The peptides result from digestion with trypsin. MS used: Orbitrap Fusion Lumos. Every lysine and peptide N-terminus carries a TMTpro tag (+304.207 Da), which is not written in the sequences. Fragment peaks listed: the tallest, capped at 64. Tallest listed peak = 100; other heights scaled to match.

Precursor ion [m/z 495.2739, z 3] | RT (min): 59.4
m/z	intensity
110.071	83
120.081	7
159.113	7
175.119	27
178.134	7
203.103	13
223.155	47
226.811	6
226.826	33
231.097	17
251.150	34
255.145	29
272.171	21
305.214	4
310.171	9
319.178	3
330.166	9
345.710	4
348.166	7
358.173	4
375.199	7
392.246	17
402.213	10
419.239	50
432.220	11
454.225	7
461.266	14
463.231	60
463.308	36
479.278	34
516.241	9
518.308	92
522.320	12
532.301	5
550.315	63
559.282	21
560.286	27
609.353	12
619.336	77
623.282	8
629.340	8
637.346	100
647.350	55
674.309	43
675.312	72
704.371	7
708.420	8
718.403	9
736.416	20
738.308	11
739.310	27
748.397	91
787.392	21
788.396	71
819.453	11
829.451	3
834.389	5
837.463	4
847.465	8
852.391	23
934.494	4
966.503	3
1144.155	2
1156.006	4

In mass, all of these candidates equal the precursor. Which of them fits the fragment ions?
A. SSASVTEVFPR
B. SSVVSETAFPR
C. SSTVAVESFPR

A, namely SSASVTEVFPR.

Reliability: near certain
Ion assignments:
175.119  y1
272.171  y2
419.239  y3
518.308  y4
647.350  y5
748.397  y6
847.465  y7
934.494  y8
392.246  b1
479.278  b2
550.315  b3
637.346  b4
736.416  b5
837.463  b6
966.503  b7
255.145  y2-NH3
402.213  y3-NH3
629.340  y5-H2O
829.451  y7-H2O
461.266  b2-H2O
532.301  b3-H2O
619.336  b4-H2O
718.403  b5-H2O
819.453  b6-H2O
522.320  a3
609.353  a4
708.420  a5
203.103  internal TE-CO
231.097  internal TE
330.166  internal VTE
120.081  imm. F
305.214  intact tag